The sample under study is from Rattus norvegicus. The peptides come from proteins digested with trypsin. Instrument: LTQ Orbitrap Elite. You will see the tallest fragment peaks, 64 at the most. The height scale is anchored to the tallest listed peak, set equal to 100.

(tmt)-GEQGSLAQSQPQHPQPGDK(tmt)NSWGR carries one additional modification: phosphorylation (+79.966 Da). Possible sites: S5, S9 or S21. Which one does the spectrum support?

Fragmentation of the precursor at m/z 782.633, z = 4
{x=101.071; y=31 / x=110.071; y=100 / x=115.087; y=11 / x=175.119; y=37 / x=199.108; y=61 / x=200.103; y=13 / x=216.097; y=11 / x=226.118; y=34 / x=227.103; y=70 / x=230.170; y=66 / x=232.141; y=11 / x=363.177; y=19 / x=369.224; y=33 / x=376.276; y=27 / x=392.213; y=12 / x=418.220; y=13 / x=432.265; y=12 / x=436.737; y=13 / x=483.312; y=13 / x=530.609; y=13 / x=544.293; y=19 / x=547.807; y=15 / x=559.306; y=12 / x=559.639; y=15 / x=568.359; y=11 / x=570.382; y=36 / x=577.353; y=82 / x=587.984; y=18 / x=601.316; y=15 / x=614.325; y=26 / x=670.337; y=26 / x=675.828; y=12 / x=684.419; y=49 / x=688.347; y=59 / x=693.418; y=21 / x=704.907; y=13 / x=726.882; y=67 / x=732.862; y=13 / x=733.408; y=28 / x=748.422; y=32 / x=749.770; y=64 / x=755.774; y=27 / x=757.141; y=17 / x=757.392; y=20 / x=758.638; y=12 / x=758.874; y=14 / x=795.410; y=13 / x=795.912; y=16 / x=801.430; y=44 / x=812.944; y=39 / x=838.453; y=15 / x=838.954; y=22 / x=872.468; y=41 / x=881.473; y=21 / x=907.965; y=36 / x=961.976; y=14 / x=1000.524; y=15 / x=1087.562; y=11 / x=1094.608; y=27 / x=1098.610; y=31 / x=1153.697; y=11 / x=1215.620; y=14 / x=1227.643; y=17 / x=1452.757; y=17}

The position is S21, as in (tmt)-GEQGSLAQSQPQHPQPGDK(tmt)NS(ph)WGR. Compatible with b9 at 1087.562 and b10 at 1215.620: S21. Not compatible: S9. The ion evidence from b5 at 688.347, b6 at 801.430 and b7 at 872.468 matches a modified S21 and not a modification on S5.

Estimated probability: 99%
Interpreted peaks: {"Imm-Q": 101.07, "Imm-H": 110.07, "y1": 175.12, "tag ion": 230.17, "y2": 232.14, "internal-PQH": 363.18, "y3": 418.22, "b3": 544.29, "b4": 601.32, "y9-H3PO4^2": 614.33, "b5-H2O": 670.34, "b5": 688.35, "y11-H3PO4^2": 726.88, "y12-H3PO4^2": 795.41, "y12-H3PO4^2 M+1": 795.91, "b6": 801.43, "b7": 872.47, "y14-H3PO4^2": 907.97, "b8": 1000.52, "b9": 1087.56, "b10": 1215.62, "y9-H3PO4": 1227.64, "y11-H3PO4": 1452.76}